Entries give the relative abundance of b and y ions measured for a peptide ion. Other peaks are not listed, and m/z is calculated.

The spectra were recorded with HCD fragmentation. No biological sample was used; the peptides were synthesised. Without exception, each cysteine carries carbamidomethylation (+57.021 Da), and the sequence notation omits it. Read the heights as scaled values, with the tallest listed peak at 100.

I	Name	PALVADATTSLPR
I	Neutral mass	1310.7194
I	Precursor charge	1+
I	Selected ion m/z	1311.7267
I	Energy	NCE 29
│ m/z │ 相対強度 │ 帰属 │
│ 272.172 │ 9 │ y2 │
│ 282.181 │ 2 │ b3 │
│ 381.250 │ 3 │ b4 │
│ 385.256 │ 4 │ y3 │
│ 452.287 │ 2 │ b5 │
│ 472.288 │ 3 │ y4 │
│ 567.314 │ 3 │ b6 │
│ 638.351 │ 3 │ b7 │
│ 674.383 │ 3 │ y6 │
│ 739.398 │ 3 │ b8 │
│ 745.420 │ 100 │ y7 │
│ 840.446 │ 3 │ b9 │
│ 860.447 │ 3 │ y8 │
│ 927.478 │ 4 │ b10 │
│ 1030.553 │ 2 │ y10 │
│ 1040.562 │ 3 │ b11 │

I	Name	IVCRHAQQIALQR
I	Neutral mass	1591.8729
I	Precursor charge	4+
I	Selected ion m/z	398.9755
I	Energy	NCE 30
│ m/z │ 相対強度 │ 帰属 │
│ 175.119 │ 53 │ y1 │
│ 208.634 │ 2 │ y3 2+ │
│ 213.160 │ 5 │ b2 │
│ 303.178 │ 37 │ y2 │
│ 333.679 │ 4 │ b5 2+ │
│ 369.197 │ 8 │ b6 2+ │
│ 416.262 │ 81 │ y3 │
│ 433.227 │ 47 │ b7 2+ │
│ 487.299 │ 53 │ y4 │
│ 497.256 │ 100 │ b8 2+ │
│ 529.292 │ 4 │ b4 │
│ 553.798 │ 8 │ b9 2+ │
│ 589.317 │ 2 │ b10 2+ │
│ 600.383 │ 3 │ y5 │
│ 666.350 │ 6 │ b5 │
│ 737.388 │ 7 │ b6 │
│ 865.446 │ 10 │ b7 │

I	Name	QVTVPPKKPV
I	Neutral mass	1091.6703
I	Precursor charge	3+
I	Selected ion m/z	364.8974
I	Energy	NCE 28
│ m/z │ 相対強度 │ 帰属 │
│ 118.086 │ 1 │ y1 │
│ 215.139 │ 8 │ y2 │
│ 228.134 │ 1 │ b2 │
│ 284.694 │ 5 │ y5 2+ │
│ 333.221 │ 100 │ y6 2+ │
│ 343.234 │ 11 │ y3 │
│ 382.755 │ 3 │ y7 2+ │
│ 433.279 │ 3 │ y8 2+ │
│ 471.329 │ 4 │ y4 │
│ 488.303 │ 2 │ b9 2+ │
│ 568.382 │ 25 │ y5 │
│ 665.434 │ 38 │ y6 │